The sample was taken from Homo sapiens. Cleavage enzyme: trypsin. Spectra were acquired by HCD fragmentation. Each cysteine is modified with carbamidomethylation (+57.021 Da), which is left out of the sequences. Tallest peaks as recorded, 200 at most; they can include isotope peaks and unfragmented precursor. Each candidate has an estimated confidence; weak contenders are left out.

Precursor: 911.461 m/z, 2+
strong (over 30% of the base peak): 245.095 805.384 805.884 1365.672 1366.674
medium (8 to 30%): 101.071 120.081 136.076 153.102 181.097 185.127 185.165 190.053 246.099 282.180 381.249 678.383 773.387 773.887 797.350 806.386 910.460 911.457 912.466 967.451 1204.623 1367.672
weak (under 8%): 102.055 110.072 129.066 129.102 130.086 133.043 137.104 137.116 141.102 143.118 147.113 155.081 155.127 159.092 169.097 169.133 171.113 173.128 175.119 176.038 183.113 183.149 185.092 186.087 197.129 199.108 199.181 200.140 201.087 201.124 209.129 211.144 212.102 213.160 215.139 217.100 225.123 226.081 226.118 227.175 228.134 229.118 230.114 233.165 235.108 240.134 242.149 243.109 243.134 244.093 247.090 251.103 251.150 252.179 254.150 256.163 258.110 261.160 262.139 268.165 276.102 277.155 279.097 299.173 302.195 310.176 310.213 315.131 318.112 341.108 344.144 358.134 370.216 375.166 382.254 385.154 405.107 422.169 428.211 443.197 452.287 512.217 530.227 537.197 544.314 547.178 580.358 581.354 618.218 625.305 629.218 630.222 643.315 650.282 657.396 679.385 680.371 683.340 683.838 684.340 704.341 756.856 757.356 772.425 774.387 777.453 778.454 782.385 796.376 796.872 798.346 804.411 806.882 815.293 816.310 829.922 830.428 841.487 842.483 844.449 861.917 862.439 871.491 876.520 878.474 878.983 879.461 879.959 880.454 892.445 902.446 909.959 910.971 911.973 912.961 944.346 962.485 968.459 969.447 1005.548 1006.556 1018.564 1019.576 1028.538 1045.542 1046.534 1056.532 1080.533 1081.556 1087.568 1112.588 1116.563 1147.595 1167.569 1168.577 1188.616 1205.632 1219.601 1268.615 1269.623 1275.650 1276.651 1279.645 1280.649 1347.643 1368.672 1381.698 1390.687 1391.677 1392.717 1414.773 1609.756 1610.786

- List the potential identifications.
  1. VLPM[+15.9949]PTSIGIFLDCDK | very strong

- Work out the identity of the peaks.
  y1 147.113; y2 262.139; y3 422.169; y4 537.197; y5 650.282; y6 797.350; y8 967.451; y9 1080.533; y10 1167.569; y11 1268.615; y12 1365.672; y12^2 683.340; y13^2 756.856; y14 1609.756; y14^2 805.384; y15^2 861.917; b2 213.160; b3 310.213; y1-18 129.102; y1-17 130.086; y14-64^2 773.387; y14-18^2 796.376; y15-64^2 829.922; b7-64 678.383; a2 185.165; p-64^2 879.461; p-18^2 902.446; p^2 911.457; internal PM[+15.9949]PT 443.197; internal PM[+15.9949]PTS 530.227; internal PM[+15.9949]PTSI 643.315; Imm-F 120.081; Imm-C(cam) 133.043; b7-64 13C 679.385; y12^2 13C 683.838; y12^2 13C2 684.340; y13^2 13C 757.356; y14-64^2 13C 773.887; y14-64^2 13C2 774.387; y14-18^2 13C 796.872; y14^2 13C 805.884; y14^2 13C2 806.386; y14^2 13C3 806.882; y15-64^2 13C 830.428; p-64^2 13C 879.959; p-64^2 13C2 880.454; y8 13C 968.459; y10 13C 1168.577; y11 13C 1269.623; y12 13C 1366.674; y12 13C2 1367.672; y12 13C3 1368.672